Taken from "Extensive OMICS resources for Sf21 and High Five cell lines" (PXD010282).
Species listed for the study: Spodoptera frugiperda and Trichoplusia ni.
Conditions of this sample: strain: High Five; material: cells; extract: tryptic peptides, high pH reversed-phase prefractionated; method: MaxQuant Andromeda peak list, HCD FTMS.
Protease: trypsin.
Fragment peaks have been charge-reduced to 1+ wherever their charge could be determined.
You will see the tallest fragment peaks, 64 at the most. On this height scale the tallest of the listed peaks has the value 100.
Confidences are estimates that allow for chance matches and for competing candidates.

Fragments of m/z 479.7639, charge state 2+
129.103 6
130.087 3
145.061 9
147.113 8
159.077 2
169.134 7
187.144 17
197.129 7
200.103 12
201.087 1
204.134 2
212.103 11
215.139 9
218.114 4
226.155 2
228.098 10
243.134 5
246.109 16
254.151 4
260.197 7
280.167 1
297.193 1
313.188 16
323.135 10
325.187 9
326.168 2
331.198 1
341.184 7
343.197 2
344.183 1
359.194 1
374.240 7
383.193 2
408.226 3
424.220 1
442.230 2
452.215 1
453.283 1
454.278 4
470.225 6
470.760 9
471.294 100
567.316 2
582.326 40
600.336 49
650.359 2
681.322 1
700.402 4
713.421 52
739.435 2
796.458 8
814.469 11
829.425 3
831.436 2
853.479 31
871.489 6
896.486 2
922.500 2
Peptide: SGTLEPNLK [0.99]
Formula: C41H71N11O15
Monoisotopic mass: 957.5131 Da
Error: +0.1 ppm
Explained intensity: 83%
Bonds covered: 8 of 8
Residues the ladder does not order: none
What each peak is:
129.103 6 y1-H2O
130.087 3 y1-NH3
145.061 9 b2
147.113 8 y1
159.077 2 int. GT
169.134 7 none
187.144 17 int. TL-CO
197.129 7 int. TL-H2O
200.103 12 none
201.087 1 none
204.134 2 none
212.103 11 int. PN
215.139 9 int. TL
218.114 4 a3
226.155 2 none
228.098 10 b3-H2O
243.134 5 int. LE
246.109 16 b3
254.151 4 none
260.197 7 y2
280.167 1 none
297.193 1 none
313.188 16 none
323.135 10 none
325.187 9 int. PNL
326.168 2 none
331.198 1 a4
341.184 7 b4-H2O
343.197 2 none
344.183 1 int. TLE
359.194 1 b4
374.240 7 y3
383.193 2 none
408.226 3 none
424.220 1 none
442.230 2 none
452.215 1 none
453.283 1 y4-H2O
454.278 4 none
470.225 6 b5-H2O
470.760 9 parent-H2O^2
471.294 100 y4
567.316 2 none
582.326 40 y5-H2O
600.336 49 y5
650.359 2 none
681.322 1 b7-H2O
700.402 4 none
713.421 52 y6
739.435 2 none
796.458 8 y7-H2O
814.469 11 y7
829.425 3 none
831.436 2 none
853.479 31 y8-H2O
871.489 6 y8
896.486 2 none
922.500 2 none